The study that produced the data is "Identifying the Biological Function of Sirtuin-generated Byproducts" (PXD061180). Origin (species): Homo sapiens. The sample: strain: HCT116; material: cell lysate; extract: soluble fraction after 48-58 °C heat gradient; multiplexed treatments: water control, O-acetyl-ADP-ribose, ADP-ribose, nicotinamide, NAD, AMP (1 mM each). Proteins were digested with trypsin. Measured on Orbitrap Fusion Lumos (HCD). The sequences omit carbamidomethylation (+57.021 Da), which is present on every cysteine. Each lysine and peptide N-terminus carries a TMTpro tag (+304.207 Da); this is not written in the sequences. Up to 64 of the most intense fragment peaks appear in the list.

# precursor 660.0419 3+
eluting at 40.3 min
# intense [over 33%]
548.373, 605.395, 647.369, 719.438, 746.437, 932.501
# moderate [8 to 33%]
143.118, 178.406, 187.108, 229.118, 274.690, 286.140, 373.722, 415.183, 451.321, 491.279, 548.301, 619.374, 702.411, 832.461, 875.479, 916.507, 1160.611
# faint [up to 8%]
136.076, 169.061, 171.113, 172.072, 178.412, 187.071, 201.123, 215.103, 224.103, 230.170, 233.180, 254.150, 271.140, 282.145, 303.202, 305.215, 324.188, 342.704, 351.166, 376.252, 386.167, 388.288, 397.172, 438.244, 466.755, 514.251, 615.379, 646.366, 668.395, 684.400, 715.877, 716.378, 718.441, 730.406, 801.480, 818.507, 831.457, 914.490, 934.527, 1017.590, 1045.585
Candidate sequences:
#1 ADGVVEGIDVNGPK [0.99]
Chemical formula: C74[13C]14H146N18[15N]4O28
Theoretical neutral mass: 1977.1028 Da
Intensity explained: 82%
Bond coverage: 13 of 13
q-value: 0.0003
Protein match: UBX domain-containing protein 7 (UBXN7, O94888)
Residues: 399-412
Taxon: Homo sapiens
Precursor neutral mass: 1977.104 Da
Peak annotations: 143.118 internal-GI-CO, 169.061 internal-EG-H2O, 171.113 internal-GI, 172.072 internal-NG, 187.071 internal-EG, 187.108 internal-DV-CO, 201.123 internal-VE-CO, 215.103 internal-DV, 229.118 internal-VE, 271.140 internal-VNG, 274.690 y(2)++, 286.140 internal-VEG, 303.202 y(3)++, 305.215 intact tag, 376.252 b(1)+, 386.167 internal-DVNG, 415.183 internal-EGID, 451.321 y(1)+, 491.279 b(2)+, 548.301 b(3)+, 548.373 y(2)+, 605.395 y(3)+, 619.374 a(4)+, 647.369 b(4)+, 702.411 y(4)-NH3+, 718.441 a(5)+, 719.438 y(4)+, 746.437 b(5)+, 801.480 y(5)-NH3+, 818.507 y(5)+, 875.479 b(6)+, 914.490 b(7)-H2O+, 916.507 y(6)-NH3+, 932.501 b(7)+, 1017.590 a(8)+, 1045.585 b(8)+, 1160.611 b(9)+